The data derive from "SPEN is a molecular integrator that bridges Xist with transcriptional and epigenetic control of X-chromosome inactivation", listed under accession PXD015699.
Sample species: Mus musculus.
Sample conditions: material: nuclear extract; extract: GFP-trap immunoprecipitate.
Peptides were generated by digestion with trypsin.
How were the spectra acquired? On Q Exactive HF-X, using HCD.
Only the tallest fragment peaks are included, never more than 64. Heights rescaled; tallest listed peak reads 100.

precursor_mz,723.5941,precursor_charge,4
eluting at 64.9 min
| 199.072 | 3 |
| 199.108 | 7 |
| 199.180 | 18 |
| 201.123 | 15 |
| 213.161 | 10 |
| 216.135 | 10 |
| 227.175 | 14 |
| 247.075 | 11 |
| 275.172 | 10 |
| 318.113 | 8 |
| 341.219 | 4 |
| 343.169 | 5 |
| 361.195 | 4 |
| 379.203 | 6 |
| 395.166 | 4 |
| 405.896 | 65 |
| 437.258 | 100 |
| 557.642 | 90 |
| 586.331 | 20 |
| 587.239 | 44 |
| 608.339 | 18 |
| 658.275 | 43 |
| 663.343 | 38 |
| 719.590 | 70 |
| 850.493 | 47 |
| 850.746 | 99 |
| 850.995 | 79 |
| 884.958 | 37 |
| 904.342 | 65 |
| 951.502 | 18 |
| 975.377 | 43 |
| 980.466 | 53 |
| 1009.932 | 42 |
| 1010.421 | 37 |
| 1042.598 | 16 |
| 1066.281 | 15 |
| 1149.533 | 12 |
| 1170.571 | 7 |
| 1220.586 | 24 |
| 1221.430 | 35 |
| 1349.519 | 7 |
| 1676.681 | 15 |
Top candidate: RDAEDAMDAMDGAVLDGRELRVQMAR (0.90)
Elemental formula: C115H195N39O42S3 | Bond coverage: 10 of 25 | Protein match: Serine/arginine-rich splicing factor 2 (Srsf2, Q62093) | Position in protein: 66-91 | Precursor neutral mass: 2890.347 Da
Ion assignments:
437.258 → y7++
608.339 → y10++
405.896 → y10+++
557.642 → y15+++
663.343 → y18+++
343.169 → b3
587.239 → b5
658.275 → b6
395.166 → b7++
904.342 → b8
975.377 → b9
1221.430 → b11
1349.519 → b13
1676.681 → b16
1009.932 → b19++
884.958 → y16-NH3++
213.161 → internal VL
247.075 → internal MD
318.113 → internal DAM
341.219 → internal GAVL